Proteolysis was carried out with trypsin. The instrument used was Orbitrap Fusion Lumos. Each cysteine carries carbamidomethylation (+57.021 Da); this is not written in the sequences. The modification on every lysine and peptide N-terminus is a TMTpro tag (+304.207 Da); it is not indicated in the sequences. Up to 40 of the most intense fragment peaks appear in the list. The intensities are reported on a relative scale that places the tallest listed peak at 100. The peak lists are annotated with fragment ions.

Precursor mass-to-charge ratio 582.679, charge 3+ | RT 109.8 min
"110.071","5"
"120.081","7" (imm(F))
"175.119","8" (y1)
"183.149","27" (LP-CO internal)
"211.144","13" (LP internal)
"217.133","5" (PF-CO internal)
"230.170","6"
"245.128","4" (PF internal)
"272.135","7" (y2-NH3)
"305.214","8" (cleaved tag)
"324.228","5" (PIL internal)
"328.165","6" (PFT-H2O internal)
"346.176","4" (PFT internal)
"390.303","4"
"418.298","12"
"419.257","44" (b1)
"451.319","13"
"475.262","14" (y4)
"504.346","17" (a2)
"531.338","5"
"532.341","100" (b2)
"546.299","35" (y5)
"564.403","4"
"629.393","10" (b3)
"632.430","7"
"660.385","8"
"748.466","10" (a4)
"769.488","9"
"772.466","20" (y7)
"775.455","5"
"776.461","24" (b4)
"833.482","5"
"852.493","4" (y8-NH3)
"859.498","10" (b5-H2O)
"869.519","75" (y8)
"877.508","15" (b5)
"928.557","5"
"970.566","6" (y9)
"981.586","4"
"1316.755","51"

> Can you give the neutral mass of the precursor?
From (m/z − 1.00728) × 3 we get 1745.015 Da.

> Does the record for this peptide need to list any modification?
No, nothing to report.

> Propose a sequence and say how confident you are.
NLPFTPILASVNR
Est. probability: 99%
Also possible: none